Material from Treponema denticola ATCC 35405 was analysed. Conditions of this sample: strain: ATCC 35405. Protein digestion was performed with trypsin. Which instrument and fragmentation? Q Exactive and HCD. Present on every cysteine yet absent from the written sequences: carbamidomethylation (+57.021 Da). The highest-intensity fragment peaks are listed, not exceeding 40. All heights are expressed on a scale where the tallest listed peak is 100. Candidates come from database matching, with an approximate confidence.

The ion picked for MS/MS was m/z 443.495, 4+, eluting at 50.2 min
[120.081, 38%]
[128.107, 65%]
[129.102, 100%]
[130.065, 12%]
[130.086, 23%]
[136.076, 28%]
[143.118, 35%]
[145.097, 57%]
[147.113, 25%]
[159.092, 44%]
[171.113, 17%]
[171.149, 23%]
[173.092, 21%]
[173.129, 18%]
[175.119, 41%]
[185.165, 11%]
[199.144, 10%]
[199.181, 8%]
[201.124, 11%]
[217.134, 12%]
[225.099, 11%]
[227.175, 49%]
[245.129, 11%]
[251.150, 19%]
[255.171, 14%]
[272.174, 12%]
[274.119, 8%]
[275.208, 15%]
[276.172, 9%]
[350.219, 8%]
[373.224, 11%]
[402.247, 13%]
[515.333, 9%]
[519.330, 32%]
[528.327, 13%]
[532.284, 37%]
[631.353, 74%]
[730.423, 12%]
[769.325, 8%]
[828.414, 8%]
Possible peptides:
* TAVVLHSWKDDPFKK (confidence 90%)
Elemental formula: C83H127N21O22; Monoisotopic mass: 1769.9465 Da; Explained intensity: 42%; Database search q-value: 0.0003; Protein: Peptidase S9 prolyl oligopeptidase catalytic domain-containing protein (TDE_0100, Q73RI8); Position in protein: 123-137; Taxon: Treponema denticola; Observed mass: 1769.951 Da
Ion assignments: 120.081 imm(F), 129.102 y1-H2O, 130.086 y1-NH3, 145.097 a2, 147.113 y1, 159.092 imm(W), 173.092 b2, 275.208 y2, 350.219 internal VLH, 373.224 internal PFK, 519.330 y4, 532.284 y8^2